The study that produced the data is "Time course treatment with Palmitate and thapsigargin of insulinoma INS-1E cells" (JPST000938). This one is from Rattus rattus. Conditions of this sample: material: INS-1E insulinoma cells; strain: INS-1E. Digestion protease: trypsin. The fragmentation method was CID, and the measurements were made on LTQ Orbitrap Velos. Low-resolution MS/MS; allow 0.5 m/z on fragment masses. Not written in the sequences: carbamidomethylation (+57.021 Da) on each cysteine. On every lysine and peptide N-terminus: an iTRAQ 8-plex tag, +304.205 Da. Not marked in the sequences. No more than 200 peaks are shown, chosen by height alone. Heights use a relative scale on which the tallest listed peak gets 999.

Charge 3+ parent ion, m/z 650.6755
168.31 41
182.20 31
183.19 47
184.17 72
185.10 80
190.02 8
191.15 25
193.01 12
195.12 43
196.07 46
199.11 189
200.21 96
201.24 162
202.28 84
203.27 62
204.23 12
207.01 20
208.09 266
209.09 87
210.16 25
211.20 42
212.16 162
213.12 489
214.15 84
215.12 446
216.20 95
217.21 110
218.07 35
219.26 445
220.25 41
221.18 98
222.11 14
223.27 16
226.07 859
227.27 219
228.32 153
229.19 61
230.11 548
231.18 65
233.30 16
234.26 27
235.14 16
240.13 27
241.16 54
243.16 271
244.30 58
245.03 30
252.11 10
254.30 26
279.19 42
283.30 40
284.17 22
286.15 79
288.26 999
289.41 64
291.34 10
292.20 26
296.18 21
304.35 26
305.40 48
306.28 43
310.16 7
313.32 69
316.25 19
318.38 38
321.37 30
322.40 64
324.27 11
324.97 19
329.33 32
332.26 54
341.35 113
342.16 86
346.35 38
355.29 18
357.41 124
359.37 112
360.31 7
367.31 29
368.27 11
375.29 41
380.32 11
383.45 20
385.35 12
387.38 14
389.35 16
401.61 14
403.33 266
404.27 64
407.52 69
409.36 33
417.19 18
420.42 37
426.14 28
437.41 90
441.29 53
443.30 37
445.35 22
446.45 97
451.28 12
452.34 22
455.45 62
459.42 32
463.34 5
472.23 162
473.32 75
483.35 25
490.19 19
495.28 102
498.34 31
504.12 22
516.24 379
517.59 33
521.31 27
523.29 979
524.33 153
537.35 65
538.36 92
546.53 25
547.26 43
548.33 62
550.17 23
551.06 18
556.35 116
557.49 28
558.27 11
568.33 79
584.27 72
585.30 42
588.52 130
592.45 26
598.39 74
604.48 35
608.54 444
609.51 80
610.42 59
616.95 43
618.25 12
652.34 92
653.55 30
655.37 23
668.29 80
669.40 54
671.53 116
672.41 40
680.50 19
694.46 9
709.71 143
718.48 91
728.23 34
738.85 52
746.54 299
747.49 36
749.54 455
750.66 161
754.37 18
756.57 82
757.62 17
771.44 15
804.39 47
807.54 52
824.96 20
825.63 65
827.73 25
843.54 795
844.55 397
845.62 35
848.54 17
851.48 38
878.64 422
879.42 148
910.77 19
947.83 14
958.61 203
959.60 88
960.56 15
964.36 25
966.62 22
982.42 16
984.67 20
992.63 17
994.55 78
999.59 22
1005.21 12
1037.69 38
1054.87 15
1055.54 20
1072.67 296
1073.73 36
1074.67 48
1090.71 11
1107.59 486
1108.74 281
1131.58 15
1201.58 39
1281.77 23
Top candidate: W[Dioxidation]ILENDPTELDLR - high, 90%
PTMs: dioxidation on W1 | Calculated monoisotopic mass: 1949.0049 Da | Precursor mass error: -0.1 ppm | Bonds covered: 9 of 12
Peak annotations:
288.26  y2+
403.33  y3+
404.27  y3+ iso1
495.28  a1+
498.34  y4-H2O+
516.24  y4+
523.29  b1+
524.33  b1+ iso1
608.54  a2+
746.54  y6+
747.49  y6+ iso1
749.54  b3+
750.66  b3+ iso1
843.54  y7+
844.55  y7+ iso1
878.64  b4+
958.61  y8+
959.60  y8+ iso1
1072.67  y9+
1073.73  y9+ iso1
1107.59  b6+
1108.74  b6+ iso1
1201.58  y10+